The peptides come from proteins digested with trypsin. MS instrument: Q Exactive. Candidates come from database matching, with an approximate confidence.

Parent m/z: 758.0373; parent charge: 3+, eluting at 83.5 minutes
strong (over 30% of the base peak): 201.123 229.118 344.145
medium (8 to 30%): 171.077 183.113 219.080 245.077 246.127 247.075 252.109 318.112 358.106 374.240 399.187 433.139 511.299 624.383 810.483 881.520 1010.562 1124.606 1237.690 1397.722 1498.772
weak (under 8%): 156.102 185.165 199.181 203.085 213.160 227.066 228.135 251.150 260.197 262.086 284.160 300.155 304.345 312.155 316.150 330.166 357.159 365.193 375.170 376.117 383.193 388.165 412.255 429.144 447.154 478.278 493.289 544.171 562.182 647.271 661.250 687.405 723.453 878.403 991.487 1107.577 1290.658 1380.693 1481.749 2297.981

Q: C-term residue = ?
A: K (lysine).

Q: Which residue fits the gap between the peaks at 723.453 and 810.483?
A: The spacing of 87.030 matches serine (S), whose residue mass is 87.032.

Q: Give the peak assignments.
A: VL-CO internal 185.17; a2 201.12; MA internal 203.09; VL internal 213.16; DM-CO internal 219.08; ED-H2O internal 227.07; LN internal 228.14; b2 229.12; ED internal 245.08; DM internal 247.08; LH internal 251.15; HN internal 252.11; y2 260.20; TC(cam) internal 262.09; ADL internal 300.16; DLT-H2O internal 312.16; a3 316.15; DMA internal 318.11; DLT internal 330.17; b3 344.15; LTC(cam)-H2O internal 357.16; EDM-H2O internal 358.11; LHN internal 365.19; y3 374.24; LTC(cam) internal 375.17; EDM internal 376.12; C(cam)LN internal 388.17; DMAD internal 433.14; EDMA internal 447.15; LHNL internal 478.28; y4-H2O 493.29; y4 511.30; y5 624.38; b6 661.25; y6 723.45; y7 810.48; y8 881.52; y9 1010.56; y10-NH3 1107.58; y10 1124.61; y11 1237.69; y12-NH3 1380.69; y12 1397.72; y13-NH3 1481.75; y13 1498.77

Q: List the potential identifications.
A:
* VEDMADLTC(cam)LNEASVLHNLK (high, 99%)

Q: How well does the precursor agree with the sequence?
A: m/z (calc) = 758.0364; error = +1.1 ppm.

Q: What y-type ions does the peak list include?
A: y2, y3, y4, y5, y6, y7, y8, y9, y10, y11, y12 and y13.

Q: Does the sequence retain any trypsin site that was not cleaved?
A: The peptide contains none.